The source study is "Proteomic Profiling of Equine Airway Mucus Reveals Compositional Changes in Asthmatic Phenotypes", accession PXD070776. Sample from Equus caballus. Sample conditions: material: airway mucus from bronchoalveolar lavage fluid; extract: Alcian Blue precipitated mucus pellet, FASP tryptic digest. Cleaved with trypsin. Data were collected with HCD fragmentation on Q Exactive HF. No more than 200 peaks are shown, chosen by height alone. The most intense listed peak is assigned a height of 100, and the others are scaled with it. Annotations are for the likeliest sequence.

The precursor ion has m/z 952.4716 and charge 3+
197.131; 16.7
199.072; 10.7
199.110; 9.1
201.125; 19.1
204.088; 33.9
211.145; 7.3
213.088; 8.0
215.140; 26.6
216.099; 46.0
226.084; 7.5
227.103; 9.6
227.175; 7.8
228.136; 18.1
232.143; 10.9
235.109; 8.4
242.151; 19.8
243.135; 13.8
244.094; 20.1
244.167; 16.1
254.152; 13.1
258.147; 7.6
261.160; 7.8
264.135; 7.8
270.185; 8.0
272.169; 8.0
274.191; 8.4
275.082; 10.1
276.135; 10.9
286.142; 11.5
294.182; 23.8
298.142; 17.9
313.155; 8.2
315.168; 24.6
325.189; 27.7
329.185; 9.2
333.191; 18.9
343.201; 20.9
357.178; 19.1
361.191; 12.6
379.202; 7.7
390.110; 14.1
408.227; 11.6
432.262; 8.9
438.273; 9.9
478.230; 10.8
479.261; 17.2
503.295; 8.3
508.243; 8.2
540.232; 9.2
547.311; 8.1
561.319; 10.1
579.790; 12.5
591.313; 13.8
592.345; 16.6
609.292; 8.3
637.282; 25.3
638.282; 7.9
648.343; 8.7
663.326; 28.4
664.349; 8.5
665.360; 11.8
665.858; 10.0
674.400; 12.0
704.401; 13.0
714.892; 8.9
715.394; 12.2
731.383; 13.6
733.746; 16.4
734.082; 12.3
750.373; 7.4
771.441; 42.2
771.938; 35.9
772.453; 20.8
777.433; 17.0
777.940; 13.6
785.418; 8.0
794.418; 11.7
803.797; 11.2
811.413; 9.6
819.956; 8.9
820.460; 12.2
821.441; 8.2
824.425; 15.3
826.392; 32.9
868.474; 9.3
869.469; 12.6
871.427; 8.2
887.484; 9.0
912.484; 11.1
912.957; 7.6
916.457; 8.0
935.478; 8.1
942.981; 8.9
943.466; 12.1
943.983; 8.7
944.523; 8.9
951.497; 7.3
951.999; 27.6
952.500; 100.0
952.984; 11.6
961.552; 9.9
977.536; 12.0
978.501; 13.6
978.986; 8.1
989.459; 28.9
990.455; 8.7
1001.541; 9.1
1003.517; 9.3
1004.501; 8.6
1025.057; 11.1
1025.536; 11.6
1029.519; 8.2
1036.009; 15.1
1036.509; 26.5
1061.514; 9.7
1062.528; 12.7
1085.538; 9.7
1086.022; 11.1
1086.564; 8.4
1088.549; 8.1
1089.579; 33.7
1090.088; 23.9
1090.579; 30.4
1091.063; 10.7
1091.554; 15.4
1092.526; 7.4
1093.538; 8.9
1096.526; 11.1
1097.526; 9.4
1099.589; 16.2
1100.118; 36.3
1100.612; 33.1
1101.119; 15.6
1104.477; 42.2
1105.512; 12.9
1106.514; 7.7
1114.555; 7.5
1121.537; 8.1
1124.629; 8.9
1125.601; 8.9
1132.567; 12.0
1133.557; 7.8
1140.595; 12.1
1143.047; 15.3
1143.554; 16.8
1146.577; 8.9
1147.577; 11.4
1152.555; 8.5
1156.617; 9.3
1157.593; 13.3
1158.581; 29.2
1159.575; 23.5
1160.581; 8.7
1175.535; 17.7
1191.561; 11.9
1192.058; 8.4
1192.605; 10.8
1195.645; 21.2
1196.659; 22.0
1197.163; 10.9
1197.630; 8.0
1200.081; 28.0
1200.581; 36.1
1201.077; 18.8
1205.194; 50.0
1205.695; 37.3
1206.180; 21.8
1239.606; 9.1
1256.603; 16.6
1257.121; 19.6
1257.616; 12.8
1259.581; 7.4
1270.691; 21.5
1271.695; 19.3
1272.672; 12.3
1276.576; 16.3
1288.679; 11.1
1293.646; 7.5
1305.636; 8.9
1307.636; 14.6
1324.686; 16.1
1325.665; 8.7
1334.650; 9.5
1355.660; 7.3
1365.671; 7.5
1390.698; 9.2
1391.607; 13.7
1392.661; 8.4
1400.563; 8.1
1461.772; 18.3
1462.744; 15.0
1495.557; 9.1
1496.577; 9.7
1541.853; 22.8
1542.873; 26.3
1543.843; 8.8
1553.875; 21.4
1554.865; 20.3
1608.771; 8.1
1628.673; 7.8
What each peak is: 242.151 b3, 294.182 y2, 325.189 b4-H2O, 343.201 b4, 408.227 y3, 438.273 b5-H2O, 479.261 y4, 592.345 y5, 731.383 y13^2, 785.418 b8, 942.981 y16^2, 977.536 y9, 978.501 y17^2, 1036.009 y18^2, 1036.509 y18^2 M+1, 1085.538 y19^2, 1124.629 y10, 1143.047 y20^2, 1143.554 y20^2 M+1, 1191.561 y21-H2O^2, 1192.058 y21-H2O^2 M+1, 1195.645 y11, 1257.121 y22^2, 1257.616 y22^2 M+1, 1307.636 y23^2, 1324.686 y12, 1355.660 y24-NH3^2, 1392.661 y25^2, 1461.772 y13
Best hit: AGLTLN[Deamidated]DVDAFEFHEAFSGQILANFK
Assignment confidence: 0.75
Other contenders: AGLTLNDVDAFEFHEAFSGQILANFK with an M+1 precursor (0.20)
The 1 Da shift has two readings: isotope or deamidation.